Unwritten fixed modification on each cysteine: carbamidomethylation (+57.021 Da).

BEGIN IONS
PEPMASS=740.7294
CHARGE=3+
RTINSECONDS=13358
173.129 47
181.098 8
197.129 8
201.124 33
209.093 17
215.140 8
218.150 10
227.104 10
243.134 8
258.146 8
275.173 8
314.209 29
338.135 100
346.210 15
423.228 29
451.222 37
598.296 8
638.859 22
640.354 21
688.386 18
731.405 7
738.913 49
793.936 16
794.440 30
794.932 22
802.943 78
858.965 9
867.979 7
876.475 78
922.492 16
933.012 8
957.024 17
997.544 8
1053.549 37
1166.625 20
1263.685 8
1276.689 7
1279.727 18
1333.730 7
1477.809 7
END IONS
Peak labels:
  338.135 b3-H2O
  802.943 y14++
  876.475 y15++
  738.913 y13++
  173.129 int(TV-CO)
  451.222 b4-H2O
  201.124 int(TV)
  794.440 y14-NH3++
  638.859 y11++
  688.386 y12++
  209.093 b2-H2O
  793.936 y14-H2O++
  346.210 y3
  227.104 b2
  258.146 y2-NH3
  933.012 y16++
  243.134 int(EL)
  275.173 y2
  215.140 int(EL-CO)
  997.544 y17++
  598.296 b5-H2O
  867.979 y15-NH3++
  1276.689 y11
Ranked matches: {"EPELFQTVAEGLRQLYAQK": "near certain"}
Modifications: none
Formula: C100H158N26O31
Matched intensity: 69%
Protein match: EH domain-containing protein 1 (Ehd1, Q9WVK4)
Residues: 14-32
Measured neutral mass: 2219.166 Da

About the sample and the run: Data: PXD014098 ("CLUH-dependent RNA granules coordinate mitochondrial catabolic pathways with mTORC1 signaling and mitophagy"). Sample organism: Mus musculus. Recorded for this sample: material: primary hepatocytes; genotype: liver-specific Cluh knockout. Protease used: trypsin. Mass spectrometer: Q Exactive. Fragmentation method: HCD.